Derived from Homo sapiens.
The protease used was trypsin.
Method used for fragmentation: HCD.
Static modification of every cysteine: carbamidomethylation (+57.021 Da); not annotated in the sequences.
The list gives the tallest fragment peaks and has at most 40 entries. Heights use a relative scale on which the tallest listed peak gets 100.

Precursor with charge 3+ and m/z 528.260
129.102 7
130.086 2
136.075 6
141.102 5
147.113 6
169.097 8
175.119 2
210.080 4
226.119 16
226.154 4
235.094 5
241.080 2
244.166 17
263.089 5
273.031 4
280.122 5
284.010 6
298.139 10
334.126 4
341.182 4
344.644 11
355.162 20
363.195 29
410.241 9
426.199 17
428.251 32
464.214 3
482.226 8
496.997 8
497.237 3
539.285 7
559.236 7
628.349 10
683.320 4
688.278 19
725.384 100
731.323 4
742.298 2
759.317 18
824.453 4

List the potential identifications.
- MMAPQEAVPAEPSPK (0.99)

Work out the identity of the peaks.
y1-H2O = 129.102, y1-NH3 = 130.086, int AP-CO = 141.102, y1 = 147.113, int AP = 169.097, int PQ = 226.119, y2-H2O = 226.154, a2 = 235.094, y2 = 244.166, b2 = 263.089, int PAE = 298.139, b3 = 334.126, int PQE = 355.162, y7 2+ = 363.195, y4-H2O = 410.241, int APQE = 426.199, y4 = 428.251, int PAEPS = 482.226, y5-H2O = 539.285, b5 = 559.236, b6 = 688.278, y7 = 725.384, a7 = 731.323, b7-NH3 = 742.298, b7 = 759.317, y8 = 824.453

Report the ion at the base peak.
The peak at m/z 725.384 is y7: the last 7 residues (PAEPSPK), charge 1+.

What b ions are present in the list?
b2, b3, b5, b6 and b7.

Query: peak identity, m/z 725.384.
m/z 725.384 is due to y7, that is, the last 7 residues (PAEPSPK), charge 1+.